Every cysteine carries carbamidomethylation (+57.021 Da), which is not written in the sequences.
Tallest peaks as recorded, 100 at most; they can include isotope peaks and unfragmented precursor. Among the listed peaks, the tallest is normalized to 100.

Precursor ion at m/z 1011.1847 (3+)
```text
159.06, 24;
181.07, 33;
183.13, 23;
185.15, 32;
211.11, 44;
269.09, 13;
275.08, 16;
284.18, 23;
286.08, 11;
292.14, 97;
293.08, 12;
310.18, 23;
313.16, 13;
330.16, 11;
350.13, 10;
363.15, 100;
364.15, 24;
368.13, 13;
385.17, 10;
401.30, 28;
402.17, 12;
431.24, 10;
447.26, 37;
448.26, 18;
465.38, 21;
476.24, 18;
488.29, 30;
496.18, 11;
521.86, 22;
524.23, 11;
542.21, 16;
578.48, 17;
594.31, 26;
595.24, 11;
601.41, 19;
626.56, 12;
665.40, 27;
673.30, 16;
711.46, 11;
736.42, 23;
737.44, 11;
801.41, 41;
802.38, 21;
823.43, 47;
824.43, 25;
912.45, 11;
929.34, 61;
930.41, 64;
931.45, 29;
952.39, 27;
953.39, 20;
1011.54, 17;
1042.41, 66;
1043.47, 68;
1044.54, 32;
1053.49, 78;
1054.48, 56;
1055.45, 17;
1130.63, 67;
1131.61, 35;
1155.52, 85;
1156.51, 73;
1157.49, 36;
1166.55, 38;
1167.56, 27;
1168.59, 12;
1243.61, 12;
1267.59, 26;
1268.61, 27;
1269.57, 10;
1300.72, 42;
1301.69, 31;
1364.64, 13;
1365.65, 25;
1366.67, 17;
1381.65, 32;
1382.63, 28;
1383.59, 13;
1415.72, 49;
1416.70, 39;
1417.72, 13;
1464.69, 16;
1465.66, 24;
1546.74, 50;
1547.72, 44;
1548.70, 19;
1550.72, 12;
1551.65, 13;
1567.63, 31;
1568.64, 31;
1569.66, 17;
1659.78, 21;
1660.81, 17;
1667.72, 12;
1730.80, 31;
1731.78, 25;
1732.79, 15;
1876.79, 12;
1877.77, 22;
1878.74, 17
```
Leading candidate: HMVSSMQQILPIVWNTLTESAAFYVR(+10.01)
Confidence: 99%
Error: -0.4 ppm
Organism: Homo sapiens
Observed mass: 3030.532 Da
Assigned peaks: imm. W at 159.06, y1 at 185.15, b2 at 269.09, y2 at 284.18, b3-H2O at 350.13, b3 at 368.13, b7 2+ at 401.30, y3 at 447.26, b8 2+ at 465.38, b9 2+ at 521.86, b5-H2O at 524.23, b5 at 542.21, b10 2+ at 578.48, y4 at 594.31, y4 13C at 595.24, y5 at 665.40, b6 at 673.30, y6 at 736.42, y6 13C at 737.44, b7 at 801.41, b7 13C at 802.38, y7 at 823.43, y7 13C at 824.43, b8 at 929.34, y8 at 952.39, y8 13C at 953.39, b9 at 1042.41, y9 at 1053.49, y9 13C at 1054.48, b10 at 1155.52, b10 13C at 1156.51, y10 at 1166.55, y10 13C at 1167.56, y11 at 1267.59, y12-NH3 at 1364.64, b12 at 1365.65, b12 13C at 1366.67, y12 at 1381.65, y12 13C at 1382.63, b13 at 1464.69, y13-NH3 at 1550.72, y13-NH3 13C at 1551.65, y13 at 1567.63, y13 13C at 1568.64

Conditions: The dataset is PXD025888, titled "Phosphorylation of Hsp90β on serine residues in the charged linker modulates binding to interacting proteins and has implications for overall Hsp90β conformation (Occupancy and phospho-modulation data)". Sample from Homo sapiens. Mass spectrometer used: Orbitrap Fusion. Fragments were measured at unit resolution, so match them within 0.5 m/z.